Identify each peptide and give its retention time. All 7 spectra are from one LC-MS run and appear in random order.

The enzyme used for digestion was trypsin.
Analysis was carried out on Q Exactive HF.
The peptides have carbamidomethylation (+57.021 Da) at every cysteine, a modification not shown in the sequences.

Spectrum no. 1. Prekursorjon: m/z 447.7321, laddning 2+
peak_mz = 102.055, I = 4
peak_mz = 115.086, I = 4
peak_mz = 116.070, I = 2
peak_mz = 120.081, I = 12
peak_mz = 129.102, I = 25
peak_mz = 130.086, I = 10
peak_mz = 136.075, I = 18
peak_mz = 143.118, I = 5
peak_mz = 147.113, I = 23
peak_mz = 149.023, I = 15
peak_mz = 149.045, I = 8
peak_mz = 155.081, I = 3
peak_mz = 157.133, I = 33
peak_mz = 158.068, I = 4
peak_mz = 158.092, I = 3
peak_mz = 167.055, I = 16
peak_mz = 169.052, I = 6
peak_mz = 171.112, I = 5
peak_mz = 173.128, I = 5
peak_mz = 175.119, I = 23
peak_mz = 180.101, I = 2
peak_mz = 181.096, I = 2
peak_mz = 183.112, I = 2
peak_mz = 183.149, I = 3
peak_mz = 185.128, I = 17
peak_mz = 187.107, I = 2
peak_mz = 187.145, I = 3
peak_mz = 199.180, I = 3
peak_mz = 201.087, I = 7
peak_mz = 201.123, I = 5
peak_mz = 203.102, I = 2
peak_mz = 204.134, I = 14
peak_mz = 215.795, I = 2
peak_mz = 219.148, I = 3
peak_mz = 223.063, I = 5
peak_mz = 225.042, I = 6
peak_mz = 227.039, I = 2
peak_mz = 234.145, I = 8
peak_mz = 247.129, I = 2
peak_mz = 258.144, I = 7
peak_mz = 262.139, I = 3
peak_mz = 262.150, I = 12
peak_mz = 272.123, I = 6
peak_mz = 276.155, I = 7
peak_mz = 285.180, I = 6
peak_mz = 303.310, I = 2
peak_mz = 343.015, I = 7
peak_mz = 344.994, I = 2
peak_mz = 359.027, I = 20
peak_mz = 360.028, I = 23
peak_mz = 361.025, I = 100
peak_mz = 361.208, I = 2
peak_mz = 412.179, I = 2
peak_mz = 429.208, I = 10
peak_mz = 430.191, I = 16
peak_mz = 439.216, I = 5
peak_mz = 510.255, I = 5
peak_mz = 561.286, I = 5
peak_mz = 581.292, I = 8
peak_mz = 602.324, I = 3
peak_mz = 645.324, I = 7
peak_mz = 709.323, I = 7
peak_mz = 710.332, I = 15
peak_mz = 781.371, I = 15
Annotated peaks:
| m/z | ion |
|---|---|
| 102.06 | Imm-E |
| 129.10 | y1-H2O |
| 130.09 | y1-NH3 |
| 136.08 | Imm-Y |
| 147.11 | y1 |
| 157.13 | a2 |
| 185.13 | b2 |
| 258.14 | y2-H2O |
| 272.12 | AEA internal |
| 276.16 | y2 |
| 439.22 | y3 |
| 510.26 | y4 |
| 581.29 | y5 |
| 710.33 | y6 |
| 781.37 | y7 |
Peptide matches:
1. LAEAAYEK (0.99)
Recorded at 34.2 min

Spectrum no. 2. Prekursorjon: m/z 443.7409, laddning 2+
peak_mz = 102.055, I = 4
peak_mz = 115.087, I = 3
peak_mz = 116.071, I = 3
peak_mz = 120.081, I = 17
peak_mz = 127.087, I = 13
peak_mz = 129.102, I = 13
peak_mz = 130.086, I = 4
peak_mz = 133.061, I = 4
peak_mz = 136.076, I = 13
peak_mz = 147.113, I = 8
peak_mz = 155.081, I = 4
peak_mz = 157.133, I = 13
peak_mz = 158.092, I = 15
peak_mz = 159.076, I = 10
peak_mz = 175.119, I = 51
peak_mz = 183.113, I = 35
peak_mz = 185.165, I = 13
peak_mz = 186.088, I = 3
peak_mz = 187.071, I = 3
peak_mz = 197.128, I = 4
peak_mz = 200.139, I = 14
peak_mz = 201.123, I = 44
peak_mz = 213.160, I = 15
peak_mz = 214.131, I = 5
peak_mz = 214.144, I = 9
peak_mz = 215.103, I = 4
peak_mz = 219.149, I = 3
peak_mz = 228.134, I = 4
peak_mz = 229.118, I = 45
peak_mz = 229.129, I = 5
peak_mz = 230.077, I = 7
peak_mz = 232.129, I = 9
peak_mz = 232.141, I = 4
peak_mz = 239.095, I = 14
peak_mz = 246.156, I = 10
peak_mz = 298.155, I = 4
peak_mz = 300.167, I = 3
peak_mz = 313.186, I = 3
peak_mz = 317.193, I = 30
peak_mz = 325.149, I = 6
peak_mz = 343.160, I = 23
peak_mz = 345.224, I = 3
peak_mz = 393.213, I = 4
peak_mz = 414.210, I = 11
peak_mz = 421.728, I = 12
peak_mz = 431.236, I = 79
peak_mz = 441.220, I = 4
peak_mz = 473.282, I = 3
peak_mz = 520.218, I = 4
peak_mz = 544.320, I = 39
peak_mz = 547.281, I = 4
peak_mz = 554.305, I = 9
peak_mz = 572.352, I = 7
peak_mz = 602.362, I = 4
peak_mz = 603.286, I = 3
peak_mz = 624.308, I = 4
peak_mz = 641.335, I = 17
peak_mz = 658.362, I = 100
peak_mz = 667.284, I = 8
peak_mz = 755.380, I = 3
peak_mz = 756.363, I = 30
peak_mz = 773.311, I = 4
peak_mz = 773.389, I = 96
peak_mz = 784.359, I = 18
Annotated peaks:
| m/z | ion |
|---|---|
| 158.09 | y1-NH3 |
| 175.12 | y1 |
| 186.09 | NA internal |
| 200.14 | NL-CO internal |
| 201.12 | a2 |
| 228.13 | NL internal |
| 229.12 | b2 |
| 229.13 | y2-NH3 |
| 230.08 | DN internal |
| 246.16 | y2 |
| 300.17 | y3-NH3 |
| 317.19 | y3 |
| 325.15 | b3-H2O |
| 343.16 | b3 |
| 414.21 | y4-NH3 |
| 431.24 | y4 |
| 544.32 | y5 |
| 658.36 | y6 |
| 755.38 | y7-H2O |
| 756.36 | y7-NH3 |
| 773.39 | y7 |
Peptide matches:
1. LDNLNAAR (0.99)
Recorded at 35.8 min

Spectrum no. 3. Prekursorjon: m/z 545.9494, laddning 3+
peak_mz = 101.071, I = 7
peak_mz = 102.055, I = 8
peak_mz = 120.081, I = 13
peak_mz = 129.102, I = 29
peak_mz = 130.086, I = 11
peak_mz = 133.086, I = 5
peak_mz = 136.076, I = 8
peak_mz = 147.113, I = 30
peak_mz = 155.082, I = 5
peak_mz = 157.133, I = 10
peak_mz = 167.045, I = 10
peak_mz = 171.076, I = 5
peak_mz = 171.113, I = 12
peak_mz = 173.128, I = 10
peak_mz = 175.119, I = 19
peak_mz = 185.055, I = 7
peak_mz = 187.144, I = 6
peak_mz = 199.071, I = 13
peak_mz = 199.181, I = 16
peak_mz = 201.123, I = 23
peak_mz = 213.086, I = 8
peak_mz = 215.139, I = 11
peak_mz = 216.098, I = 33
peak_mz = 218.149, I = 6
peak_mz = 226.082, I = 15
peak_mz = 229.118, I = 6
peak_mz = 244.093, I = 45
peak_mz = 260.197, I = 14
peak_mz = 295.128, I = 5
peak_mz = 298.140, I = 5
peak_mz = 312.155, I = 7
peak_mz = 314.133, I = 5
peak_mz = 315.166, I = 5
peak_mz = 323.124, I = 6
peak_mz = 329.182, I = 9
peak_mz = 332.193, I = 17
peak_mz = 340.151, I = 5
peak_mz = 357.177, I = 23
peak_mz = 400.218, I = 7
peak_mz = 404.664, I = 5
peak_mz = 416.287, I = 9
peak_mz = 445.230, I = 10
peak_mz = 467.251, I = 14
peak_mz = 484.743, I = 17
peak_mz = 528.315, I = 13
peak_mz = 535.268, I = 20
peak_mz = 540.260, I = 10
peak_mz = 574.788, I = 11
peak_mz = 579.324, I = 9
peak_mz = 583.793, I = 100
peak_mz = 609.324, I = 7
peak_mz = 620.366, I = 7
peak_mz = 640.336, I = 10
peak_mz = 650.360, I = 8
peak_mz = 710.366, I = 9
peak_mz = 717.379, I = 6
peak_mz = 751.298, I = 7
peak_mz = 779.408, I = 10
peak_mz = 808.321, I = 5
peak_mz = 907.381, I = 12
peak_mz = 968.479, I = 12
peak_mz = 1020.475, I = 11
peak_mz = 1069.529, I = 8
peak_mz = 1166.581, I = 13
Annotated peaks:
| m/z | ion |
|---|---|
| 102.06 | Imm-E |
| 129.10 | y1-H2O |
| 130.09 | y1-NH3 |
| 147.11 | y1 |
| 216.10 | a2 |
| 226.08 | b2-H2O |
| 244.09 | b2 |
| 260.20 | y2 |
| 329.18 | a3 |
| 340.15 | b3-NH3 |
| 357.18 | b3 |
| 416.29 | y4 |
| 484.74 | y10^2 |
| 535.27 | y11^2 |
| 574.79 | y12-H2O^2 |
| 583.79 | y12^2 |
| 640.34 | y13^2 |
| 717.38 | y7 |
| 968.48 | y10 |
| 1069.53 | y11 |
| 1166.58 | y12 |
Peptide matches:
1. NEIIPTGGHDADGVLK (0.99)
Recorded at 66.8 min

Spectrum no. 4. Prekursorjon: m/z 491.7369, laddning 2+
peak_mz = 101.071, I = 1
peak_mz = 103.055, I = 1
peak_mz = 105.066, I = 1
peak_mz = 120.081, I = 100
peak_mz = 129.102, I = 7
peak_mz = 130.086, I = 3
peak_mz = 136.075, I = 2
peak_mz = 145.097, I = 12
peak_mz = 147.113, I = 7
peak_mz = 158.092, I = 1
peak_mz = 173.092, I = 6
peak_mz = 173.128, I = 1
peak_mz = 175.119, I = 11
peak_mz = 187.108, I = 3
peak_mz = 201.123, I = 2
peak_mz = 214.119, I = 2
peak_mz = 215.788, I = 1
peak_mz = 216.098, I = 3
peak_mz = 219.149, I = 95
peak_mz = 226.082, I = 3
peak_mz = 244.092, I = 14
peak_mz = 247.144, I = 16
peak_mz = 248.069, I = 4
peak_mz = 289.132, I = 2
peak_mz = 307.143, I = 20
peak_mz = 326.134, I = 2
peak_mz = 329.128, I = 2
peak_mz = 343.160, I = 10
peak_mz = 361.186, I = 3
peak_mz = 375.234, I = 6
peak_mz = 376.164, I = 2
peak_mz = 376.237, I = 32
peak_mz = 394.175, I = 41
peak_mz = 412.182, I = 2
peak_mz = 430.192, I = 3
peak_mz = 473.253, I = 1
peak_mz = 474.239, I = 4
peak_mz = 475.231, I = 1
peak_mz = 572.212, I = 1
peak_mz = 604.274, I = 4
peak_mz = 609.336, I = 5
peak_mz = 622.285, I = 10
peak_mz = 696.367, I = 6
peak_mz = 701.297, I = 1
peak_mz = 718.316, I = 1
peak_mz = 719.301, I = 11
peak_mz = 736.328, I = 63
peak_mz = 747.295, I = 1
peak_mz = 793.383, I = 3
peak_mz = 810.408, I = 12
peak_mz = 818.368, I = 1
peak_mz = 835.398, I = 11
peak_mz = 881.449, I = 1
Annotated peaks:
| m/z | ion |
|---|---|
| 120.08 | Imm-F |
| 129.10 | y1-H2O |
| 130.09 | y1-NH3 |
| 147.11 | y1 |
| 187.11 | VS internal |
| 214.12 | VN internal |
| 216.10 | NE-CO internal |
| 219.15 | a2 |
| 226.08 | NE-H2O internal |
| 244.09 | NE internal |
| 247.14 | b2 |
| 248.07 | SC internal |
| 289.13 | y2-H2O |
| 307.14 | y2 |
| 343.16 | VNE internal |
| 361.19 | b3 |
| 376.16 | y3-H2O |
| 394.18 | y3 |
| 430.19 | NEVS internal |
| 475.23 | y4-H2O |
| 604.27 | y5-H2O |
| 622.29 | y5 |
| 718.32 | y6-H2O |
| 719.30 | y6-NH3 |
| 736.33 | y6 |
| 818.37 | y7-NH3 |
| 835.40 | y7 |
Peptide matches:
1. FVNEVSCK (0.99)
Recorded at 37.1 min

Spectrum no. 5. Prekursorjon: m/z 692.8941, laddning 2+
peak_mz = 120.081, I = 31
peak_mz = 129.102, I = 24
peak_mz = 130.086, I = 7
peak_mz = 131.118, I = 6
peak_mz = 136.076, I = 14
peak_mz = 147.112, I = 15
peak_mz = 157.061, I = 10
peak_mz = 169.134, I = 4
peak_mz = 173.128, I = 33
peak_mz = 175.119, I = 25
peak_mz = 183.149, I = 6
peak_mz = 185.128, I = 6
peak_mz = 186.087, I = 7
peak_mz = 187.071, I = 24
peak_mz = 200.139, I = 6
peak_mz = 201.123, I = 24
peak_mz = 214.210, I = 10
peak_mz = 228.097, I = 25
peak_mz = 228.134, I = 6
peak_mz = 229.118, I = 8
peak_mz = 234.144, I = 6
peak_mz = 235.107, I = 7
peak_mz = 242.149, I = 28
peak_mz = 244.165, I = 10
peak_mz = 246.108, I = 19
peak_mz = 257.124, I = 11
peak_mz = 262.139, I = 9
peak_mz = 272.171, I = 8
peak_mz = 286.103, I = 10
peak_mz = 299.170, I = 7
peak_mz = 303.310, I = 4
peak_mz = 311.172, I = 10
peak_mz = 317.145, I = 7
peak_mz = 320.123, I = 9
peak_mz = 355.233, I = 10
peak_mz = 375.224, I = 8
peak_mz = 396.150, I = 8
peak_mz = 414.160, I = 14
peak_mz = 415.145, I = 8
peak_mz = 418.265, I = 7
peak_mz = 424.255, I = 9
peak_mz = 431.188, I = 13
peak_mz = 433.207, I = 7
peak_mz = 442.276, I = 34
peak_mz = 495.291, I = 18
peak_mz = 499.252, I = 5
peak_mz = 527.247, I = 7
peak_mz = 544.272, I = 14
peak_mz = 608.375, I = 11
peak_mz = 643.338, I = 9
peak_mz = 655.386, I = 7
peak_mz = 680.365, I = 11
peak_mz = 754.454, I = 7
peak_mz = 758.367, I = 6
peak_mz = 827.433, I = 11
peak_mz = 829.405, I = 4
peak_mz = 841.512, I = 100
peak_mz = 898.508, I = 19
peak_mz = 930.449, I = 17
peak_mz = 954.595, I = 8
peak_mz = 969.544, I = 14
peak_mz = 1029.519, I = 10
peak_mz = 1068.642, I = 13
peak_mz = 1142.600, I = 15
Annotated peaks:
| m/z | ion |
|---|---|
| 129.10 | y1-H2O |
| 130.09 | y1-NH3 |
| 147.11 | y1 |
| 157.06 | b2-H2O |
| 228.10 | b3-H2O |
| 234.14 | y2 |
| 246.11 | b3 |
| 257.12 | AAN internal |
| 299.17 | ANI internal |
| 311.17 | PVN internal |
| 317.15 | b4 |
| 414.16 | b5-NH3 |
| 418.27 | y4 |
| 424.26 | NIPV internal |
| 431.19 | b5 |
| 495.29 | PVNLA internal |
| 527.25 | b6-NH3 |
| 544.27 | b6 |
| 608.38 | PVNLAL internal |
| 841.51 | y8 |
| 954.60 | y9 |
| 1068.64 | y10 |
Peptide matches:
1. SSAANIPVNLALSK (0.99)
Recorded at 88.9 min

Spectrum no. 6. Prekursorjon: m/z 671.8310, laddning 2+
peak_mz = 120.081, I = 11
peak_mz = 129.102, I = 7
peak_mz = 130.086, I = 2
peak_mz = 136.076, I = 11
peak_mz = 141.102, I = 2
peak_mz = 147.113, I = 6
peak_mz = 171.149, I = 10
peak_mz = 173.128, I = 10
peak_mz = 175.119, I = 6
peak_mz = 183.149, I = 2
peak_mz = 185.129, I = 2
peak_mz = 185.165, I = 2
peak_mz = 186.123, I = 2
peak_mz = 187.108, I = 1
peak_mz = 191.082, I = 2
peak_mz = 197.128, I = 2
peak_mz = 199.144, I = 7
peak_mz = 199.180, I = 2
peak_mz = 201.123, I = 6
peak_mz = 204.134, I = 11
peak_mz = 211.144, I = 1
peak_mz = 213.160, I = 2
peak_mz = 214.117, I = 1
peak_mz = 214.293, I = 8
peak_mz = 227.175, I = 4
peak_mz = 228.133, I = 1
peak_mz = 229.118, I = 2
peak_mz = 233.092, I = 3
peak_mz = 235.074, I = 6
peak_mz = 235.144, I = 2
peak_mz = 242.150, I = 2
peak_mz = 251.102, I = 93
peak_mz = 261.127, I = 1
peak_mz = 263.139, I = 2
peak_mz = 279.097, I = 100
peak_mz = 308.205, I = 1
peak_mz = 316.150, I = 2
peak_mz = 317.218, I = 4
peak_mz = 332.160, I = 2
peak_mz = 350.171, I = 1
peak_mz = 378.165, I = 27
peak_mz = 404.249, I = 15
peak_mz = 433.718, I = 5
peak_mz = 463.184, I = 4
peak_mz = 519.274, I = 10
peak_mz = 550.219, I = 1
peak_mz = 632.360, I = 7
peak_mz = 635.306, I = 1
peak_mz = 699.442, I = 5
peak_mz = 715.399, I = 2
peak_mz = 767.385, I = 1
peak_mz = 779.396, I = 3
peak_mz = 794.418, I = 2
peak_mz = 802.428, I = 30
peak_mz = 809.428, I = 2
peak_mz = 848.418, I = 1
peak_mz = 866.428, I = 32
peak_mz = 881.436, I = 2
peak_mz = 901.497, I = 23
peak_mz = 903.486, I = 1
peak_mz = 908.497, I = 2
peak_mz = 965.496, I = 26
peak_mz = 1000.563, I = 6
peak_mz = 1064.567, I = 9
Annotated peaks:
| m/z | ion |
|---|---|
| 129.10 | y1-H2O |
| 130.09 | y1-NH3 |
| 136.08 | Imm-Y |
| 147.11 | y1 |
| 171.15 | VV-CO internal |
| 173.13 | SL-CO internal |
| 186.12 | y2-H2O |
| 187.11 | y2-NH3 |
| 199.14 | VV internal |
| 201.12 | SL internal |
| 204.13 | y2 |
| 229.12 | LD internal |
| 235.07 | SM[+15.9949] internal |
| 235.14 | YV-CO internal |
| 251.10 | a2 |
| 261.13 | M[+15.9949]L internal |
| 263.14 | YV internal |
| 279.10 | b2 |
| 316.15 | LDS internal |
| 317.22 | y3 |
| 350.17 | a3 |
| 378.17 | b3 |
| 404.25 | y4 |
| 433.72 | y8^2 |
| 463.18 | SM[+15.9949]LD internal |
| 519.27 | y5 |
| 632.36 | y6 |
| 715.40 | y7-CH4SO |
| 779.40 | y7 |
| 802.43 | y8-CH4SO |
| 848.42 | y8-H2O |
| 866.43 | y8 |
| 901.50 | y9-CH4SO |
| 965.50 | y9 |
| 1000.56 | y10-CH4SO |
| 1064.57 | y10 |
Peptide matches:
1. DYVVSM[+15.9949]LDSLGK (0.99)
Recorded at 89.0 min

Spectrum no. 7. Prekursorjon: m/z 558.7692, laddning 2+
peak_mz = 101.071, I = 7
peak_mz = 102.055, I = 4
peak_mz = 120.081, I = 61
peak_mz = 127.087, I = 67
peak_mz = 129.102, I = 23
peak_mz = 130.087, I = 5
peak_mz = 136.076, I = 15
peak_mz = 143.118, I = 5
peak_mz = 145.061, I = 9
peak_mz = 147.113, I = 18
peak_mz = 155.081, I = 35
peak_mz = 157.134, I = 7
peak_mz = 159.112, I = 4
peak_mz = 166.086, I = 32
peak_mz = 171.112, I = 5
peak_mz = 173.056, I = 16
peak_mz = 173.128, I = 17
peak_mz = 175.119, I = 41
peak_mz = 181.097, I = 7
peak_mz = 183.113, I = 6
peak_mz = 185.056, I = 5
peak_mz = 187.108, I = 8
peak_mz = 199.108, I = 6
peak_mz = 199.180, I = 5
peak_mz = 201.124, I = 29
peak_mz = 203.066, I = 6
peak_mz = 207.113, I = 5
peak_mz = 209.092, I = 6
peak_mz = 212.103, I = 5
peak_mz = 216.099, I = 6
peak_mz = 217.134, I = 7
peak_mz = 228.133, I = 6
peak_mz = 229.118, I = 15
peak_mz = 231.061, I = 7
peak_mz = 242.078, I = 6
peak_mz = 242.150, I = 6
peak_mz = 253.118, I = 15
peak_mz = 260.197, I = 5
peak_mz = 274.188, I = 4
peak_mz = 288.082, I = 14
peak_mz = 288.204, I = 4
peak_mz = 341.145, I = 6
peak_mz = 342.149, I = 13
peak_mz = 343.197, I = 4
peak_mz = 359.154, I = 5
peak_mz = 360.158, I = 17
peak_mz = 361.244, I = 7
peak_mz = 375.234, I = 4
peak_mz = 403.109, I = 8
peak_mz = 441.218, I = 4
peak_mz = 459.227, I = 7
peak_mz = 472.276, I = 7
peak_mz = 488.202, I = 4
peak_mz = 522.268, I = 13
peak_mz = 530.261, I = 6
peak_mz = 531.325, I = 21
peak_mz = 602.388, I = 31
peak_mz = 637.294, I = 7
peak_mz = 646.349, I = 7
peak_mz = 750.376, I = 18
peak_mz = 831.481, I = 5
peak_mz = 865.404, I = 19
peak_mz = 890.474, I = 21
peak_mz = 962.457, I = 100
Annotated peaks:
| m/z | ion |
|---|---|
| 102.06 | Imm-E |
| 120.08 | Imm-F |
| 127.09 | a2 |
| 155.08 | b2 |
| 175.12 | y1 |
| 201.12 | DL-CO internal |
| 229.12 | DL internal |
| 522.27 | y4 |
| 530.26 | y9^2 |
| 637.29 | y5 |
| 750.38 | y6 |
| 865.40 | y7 |
| 962.46 | y8 |
Peptide matches:
1. GPPDLDEAFR (0.99)
Recorded at 75.9 min